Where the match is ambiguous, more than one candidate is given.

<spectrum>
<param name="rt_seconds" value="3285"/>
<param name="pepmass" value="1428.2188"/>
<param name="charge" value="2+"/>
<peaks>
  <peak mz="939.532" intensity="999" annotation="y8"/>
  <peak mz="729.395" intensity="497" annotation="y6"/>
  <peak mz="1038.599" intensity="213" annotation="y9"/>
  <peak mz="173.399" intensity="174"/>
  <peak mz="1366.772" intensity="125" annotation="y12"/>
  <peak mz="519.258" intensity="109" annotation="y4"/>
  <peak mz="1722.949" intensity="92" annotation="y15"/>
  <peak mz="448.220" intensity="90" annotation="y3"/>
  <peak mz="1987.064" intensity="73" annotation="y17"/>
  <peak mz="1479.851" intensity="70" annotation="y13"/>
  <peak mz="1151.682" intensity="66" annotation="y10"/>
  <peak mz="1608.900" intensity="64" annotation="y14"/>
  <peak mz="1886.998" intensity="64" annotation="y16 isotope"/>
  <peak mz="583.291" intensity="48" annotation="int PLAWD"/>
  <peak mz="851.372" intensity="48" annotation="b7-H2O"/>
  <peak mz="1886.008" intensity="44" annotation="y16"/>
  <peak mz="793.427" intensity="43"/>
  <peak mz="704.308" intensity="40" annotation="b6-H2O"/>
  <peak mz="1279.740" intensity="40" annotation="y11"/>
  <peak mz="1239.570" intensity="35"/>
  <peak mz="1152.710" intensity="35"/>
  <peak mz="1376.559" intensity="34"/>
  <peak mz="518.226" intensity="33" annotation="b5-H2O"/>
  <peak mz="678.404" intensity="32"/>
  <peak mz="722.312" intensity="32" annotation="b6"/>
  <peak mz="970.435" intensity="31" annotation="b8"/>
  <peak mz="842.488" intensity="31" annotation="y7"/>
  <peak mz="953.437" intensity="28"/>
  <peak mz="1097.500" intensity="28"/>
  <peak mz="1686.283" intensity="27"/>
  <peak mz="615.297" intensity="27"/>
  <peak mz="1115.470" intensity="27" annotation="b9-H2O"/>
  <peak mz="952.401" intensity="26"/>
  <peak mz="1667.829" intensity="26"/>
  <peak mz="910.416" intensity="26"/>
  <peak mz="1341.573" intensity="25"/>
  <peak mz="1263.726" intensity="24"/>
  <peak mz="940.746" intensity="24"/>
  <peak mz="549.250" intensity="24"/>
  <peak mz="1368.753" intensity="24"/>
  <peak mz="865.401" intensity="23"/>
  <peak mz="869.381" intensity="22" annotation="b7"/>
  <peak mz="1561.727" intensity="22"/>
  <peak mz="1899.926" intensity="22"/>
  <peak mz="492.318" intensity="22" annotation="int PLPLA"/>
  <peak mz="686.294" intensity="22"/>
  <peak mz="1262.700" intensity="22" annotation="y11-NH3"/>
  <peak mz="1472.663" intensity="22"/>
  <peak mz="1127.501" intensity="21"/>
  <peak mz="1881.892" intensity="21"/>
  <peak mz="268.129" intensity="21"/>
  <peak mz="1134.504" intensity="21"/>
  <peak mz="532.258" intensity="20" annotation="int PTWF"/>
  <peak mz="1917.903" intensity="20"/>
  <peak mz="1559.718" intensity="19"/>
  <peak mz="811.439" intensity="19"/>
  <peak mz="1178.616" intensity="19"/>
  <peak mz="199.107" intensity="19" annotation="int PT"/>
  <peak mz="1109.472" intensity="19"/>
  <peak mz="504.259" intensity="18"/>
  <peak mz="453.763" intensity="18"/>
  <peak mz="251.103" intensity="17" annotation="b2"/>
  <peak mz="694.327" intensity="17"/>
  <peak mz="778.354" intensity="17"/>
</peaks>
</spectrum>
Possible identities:
1) SYSPTWFTYNELSQLVPLPLAWDK (very high)
Calculated monoisotopic mass: 2854.4218 Da
Explained intensity: 74%
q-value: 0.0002
From protein: Oligopeptide-binding protein AppA (appA1, A0A0D8FR19)
Precursor neutral mass: 2854.423 Da

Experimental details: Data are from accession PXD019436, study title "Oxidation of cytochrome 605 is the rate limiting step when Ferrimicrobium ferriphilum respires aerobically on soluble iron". This one is from Ferrimicrobium acidiphilum DSM 19497. The sample: run type: fraction series; strain: DSM 19497; material: cells; fraction: basic reverse phase fraction 07. For digestion, trypsin was used. Instrument = Orbitrap Fusion; fragmentation = HCD.